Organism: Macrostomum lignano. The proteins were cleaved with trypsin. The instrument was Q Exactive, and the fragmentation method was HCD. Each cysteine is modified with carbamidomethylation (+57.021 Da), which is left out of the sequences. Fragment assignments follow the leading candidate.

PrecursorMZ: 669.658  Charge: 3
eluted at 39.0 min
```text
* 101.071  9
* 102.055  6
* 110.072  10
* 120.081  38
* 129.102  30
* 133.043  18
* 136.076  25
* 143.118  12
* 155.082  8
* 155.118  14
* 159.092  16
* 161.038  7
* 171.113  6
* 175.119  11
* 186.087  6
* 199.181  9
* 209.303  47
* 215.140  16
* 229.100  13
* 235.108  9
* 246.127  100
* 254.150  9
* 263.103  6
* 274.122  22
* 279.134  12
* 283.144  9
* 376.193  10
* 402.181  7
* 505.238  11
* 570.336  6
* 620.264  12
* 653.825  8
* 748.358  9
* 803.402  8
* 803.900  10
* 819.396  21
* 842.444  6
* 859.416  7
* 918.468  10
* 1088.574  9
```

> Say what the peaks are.
y1 (175.119), y4 (376.193), y5 (505.238), y6 (620.264), y7 (748.358), y8 (819.396), y9 (918.468), y11 (1088.574), y13++ (653.825), y16++ (803.402), b2 (274.122), b3 (402.181), a1 (133.043), a2 (246.127), internal GL-CO (143.118), internal GL (171.113), internal QG (186.087), immonium Q (101.071), immonium E (102.055), y16++ 13C (803.900)

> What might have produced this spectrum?
CLQGLESMGLVAKDESGGR (0.99)

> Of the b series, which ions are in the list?
b2 and b3.

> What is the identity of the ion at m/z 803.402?
Assignment for m/z 803.402: y16++, i.e. the last 16 residues (GLESMGLVAKDESGGR), charge 2+.

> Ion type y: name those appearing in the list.
y1, y4, y5, y6, y7, y8, y9, y11, y13 and y16.

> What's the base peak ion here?
Assignment for m/z 246.127: a2, i.e. the first 2 residues (CL), charge 1+, minus CO.